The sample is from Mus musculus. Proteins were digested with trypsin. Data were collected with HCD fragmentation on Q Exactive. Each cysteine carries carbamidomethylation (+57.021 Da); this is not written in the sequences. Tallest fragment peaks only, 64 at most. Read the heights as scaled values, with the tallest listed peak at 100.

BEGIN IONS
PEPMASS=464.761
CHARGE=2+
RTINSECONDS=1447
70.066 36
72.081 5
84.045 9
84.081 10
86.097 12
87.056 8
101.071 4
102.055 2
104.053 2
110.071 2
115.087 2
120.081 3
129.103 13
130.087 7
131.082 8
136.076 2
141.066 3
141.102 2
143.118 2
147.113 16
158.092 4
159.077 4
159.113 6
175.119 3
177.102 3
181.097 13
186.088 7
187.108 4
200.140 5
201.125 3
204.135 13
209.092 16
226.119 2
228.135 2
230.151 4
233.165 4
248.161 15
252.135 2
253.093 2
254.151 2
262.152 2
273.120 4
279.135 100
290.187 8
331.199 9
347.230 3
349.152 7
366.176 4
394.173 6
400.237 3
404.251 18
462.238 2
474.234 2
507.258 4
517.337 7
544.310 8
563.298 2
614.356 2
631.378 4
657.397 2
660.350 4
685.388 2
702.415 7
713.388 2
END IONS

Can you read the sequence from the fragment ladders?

The precursor is at m/z 464.761, its charge is 2+, and its neutral mass is 927.507 Da.

y fragments, read from the C-terminus, starting with one water and one proton (19.018):
y1 147.113: +128.095 = K
y2 248.161: +101.048 = T
y3 347.230: +99.069 = V
y4 404.251: +57.021 = G
y5 517.337: +113.086 = L/I
y6 631.378: +114.041 = N
y7 702.415: +71.037 = A
From the last y ion up to MH+: 226.10 = a gap that could be E + P

So far the sequence reads <226.10>ANLGVTK, with masses in place of the unread parts. L = Leu or Ile.

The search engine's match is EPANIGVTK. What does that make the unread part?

The gap of 226.10 is EP, calculated 226.095.
Peptide mass: 927.503 Da (calculated).

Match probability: 99%
What each peak is:
70.066: immonium P
404.251: y4
209.092: b2-H2O
147.113: y1
248.161: y2
129.103: y1-H2O
86.097: immonium L/I
84.081: immonium K-NH3
84.045: immonium E-H2O
87.056: immonium N
517.337: y5
130.087: y1-NH3
702.415: y7
394.173: b4-H2O
72.081: immonium V
230.151: y2-H2O
631.378: y6
507.258: b5-H2O
400.237: y8^2
347.230: y3
685.388: y7-NH3
102.055: a1
614.356: y6-NH3